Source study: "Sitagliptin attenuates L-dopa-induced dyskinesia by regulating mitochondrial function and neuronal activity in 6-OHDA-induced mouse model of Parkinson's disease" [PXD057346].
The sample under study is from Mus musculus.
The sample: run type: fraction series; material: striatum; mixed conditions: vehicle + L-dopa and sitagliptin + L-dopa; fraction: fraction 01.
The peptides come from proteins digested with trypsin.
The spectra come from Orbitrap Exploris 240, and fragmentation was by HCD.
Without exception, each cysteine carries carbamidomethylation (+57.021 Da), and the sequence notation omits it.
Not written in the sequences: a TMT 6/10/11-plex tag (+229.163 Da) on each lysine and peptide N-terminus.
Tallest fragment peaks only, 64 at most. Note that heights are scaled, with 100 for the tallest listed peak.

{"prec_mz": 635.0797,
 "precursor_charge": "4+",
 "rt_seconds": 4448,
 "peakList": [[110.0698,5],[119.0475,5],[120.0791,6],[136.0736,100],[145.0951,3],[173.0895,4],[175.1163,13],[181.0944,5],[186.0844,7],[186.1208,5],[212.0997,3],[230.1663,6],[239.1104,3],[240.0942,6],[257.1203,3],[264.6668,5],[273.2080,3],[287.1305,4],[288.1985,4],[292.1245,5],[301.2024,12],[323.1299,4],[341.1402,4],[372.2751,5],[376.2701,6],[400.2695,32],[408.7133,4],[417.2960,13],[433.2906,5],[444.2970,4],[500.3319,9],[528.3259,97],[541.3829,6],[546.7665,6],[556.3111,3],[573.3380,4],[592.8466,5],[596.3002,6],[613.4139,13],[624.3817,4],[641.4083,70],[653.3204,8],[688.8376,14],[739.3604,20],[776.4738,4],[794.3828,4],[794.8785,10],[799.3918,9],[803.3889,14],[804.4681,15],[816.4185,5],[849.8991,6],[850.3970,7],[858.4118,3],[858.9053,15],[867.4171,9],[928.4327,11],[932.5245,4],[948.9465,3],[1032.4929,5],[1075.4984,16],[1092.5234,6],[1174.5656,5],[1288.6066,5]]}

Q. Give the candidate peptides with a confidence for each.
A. AVQLYQQTANVFENEERLR (almost certain, 99%)

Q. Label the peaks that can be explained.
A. imm F = 120.0791; imm Y = 136.0736; internal TA-CO = 145.0951; internal TA = 173.0895; y1 = 175.1163; internal AN = 186.0844; tag ion = 230.1663; internal QQ = 257.1203; a1 = 273.2080; internal TAN = 287.1305; y2 = 288.1985; internal YQ = 292.1245; b1 = 301.2024; a2 = 372.2751; b2 = 400.2695; y6^2+ = 408.7133; y3 = 444.2970; a3 = 500.3319; b3 = 528.3259; y8^2+ = 546.7665; y4-NH3 = 556.3111; y4 = 573.3380; y9^2+ = 596.3002; a4 = 613.4139; b4-NH3 = 624.3817; b4 = 641.4083; y10^2+ = 653.3204; y11^2+ = 688.8376; y12^2+ = 739.3604; a5 = 776.4738; y13-H2O^2+ = 794.3828; y13-NH3^2+ = 794.8785; y6-NH3 = 799.3918; y13^2+ = 803.3889; b5 = 804.4681; y6 = 816.4185; y14-H2O^2+ = 858.4118; y14-NH3^2+ = 858.9053; y14^2+ = 867.4171; y7-NH3 = 928.4327; b6 = 932.5245; y15^2+ = 948.9465; y8-NH3 = 1075.4984; y8 = 1092.5234; y9-NH3 = 1174.5656; y10-NH3 = 1288.6066

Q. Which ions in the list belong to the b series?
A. b1, b2, b3, b4, b5 and b6.